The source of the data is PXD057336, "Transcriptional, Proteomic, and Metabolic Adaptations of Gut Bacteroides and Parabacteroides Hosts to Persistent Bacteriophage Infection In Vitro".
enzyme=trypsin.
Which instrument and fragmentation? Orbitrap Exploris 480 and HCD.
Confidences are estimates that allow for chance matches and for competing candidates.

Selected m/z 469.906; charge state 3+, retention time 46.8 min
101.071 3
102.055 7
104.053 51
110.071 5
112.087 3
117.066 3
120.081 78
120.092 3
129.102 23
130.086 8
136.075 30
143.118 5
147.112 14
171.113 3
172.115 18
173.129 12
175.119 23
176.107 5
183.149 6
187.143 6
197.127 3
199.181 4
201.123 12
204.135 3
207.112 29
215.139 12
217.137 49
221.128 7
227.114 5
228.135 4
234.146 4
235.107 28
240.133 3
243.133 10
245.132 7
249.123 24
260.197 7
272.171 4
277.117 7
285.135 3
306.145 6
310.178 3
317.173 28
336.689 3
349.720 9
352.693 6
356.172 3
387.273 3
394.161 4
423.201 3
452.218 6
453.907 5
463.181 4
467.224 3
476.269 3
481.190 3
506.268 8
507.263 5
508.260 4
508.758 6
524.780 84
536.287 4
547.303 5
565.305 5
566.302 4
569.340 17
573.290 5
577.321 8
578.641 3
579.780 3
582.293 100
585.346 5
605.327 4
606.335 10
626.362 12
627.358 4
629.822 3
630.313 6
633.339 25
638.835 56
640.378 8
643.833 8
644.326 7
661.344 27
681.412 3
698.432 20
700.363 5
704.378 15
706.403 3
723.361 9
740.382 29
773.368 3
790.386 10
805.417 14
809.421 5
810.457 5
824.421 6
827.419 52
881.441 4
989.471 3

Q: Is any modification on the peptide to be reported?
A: No modifications to list.

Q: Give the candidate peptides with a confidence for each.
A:
  MLDSRPIQYER - 99%

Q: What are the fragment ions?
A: 101.071 imm(Q), 102.055 imm(E), 104.053 imm(M), 112.087 imm(R-NH3), 136.075 imm(Y), 175.119 y1, 217.137 a2, 245.132 b2, 467.224 y3, 524.780 y8++, 573.290 y9-H2O++, 582.293 y9++, 638.835 y10++, 805.417 y6
Likely co-fragmented peptide: FENC(cam)VIR, 2+, precursor 469.23. Ions: 277.117 b2, 387.273 y3, 547.303 y4, 661.344 y5, 790.386 y6